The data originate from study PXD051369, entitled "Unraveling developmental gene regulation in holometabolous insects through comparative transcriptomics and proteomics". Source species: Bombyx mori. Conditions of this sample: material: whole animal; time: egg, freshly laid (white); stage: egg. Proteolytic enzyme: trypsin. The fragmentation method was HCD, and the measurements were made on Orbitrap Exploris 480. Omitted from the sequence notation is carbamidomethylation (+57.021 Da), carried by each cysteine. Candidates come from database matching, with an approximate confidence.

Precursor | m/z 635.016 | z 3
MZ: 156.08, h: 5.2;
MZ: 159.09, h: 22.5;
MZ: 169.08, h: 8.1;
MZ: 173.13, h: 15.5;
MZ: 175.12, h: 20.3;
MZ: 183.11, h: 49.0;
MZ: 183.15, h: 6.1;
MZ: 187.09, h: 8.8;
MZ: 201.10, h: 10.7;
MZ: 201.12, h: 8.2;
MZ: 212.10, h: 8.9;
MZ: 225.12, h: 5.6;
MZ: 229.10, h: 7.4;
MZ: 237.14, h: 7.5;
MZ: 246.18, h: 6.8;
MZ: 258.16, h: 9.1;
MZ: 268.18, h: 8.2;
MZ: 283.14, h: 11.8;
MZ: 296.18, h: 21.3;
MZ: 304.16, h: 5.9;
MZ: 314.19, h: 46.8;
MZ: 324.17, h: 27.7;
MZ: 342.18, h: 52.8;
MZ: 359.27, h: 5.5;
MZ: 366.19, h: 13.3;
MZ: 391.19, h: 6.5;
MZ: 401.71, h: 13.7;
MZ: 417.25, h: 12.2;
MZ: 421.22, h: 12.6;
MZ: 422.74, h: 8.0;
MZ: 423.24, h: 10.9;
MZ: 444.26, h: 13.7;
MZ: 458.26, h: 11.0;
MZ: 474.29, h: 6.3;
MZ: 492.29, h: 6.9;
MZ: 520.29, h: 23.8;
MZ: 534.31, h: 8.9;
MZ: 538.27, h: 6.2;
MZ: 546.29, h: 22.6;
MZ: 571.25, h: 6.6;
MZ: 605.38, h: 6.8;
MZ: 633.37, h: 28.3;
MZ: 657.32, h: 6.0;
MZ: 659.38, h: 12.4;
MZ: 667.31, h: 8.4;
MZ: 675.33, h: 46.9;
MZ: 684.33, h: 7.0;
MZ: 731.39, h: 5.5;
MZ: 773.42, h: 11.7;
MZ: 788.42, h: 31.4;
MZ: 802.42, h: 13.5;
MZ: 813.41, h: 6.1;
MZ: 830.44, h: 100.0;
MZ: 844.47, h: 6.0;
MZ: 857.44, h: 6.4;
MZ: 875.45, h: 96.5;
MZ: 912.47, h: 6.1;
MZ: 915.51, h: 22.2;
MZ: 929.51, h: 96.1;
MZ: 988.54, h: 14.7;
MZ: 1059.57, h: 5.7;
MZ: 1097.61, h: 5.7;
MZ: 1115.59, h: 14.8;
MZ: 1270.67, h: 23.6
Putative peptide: LPSVHVPNALSLEELER
Certainty: 0.98
Formula: C84H139N23O27; Backbone bonds with an ion: 11 of 16; Measured neutral mass: 1902.026 Da
Assigned peaks:
175.12  y1+
304.16  y2+
417.25  y3+
546.29  y4+
675.33  y5+
788.42  y6+
875.45  y7+
988.54  y8+
1059.57  y9+
1270.67  y11+
534.31  b5+
633.37  b6+
844.47  b8+
422.74  b8++
915.51  b9+
458.26  b9++
657.32  y5-H2O+
857.44  y7-H2O+
1097.61  b11-H2O+
605.38  a6+
283.14  int PNA
324.17  int SVH
421.22  int PSVH
423.24  int SVHV
520.29  int PSVHV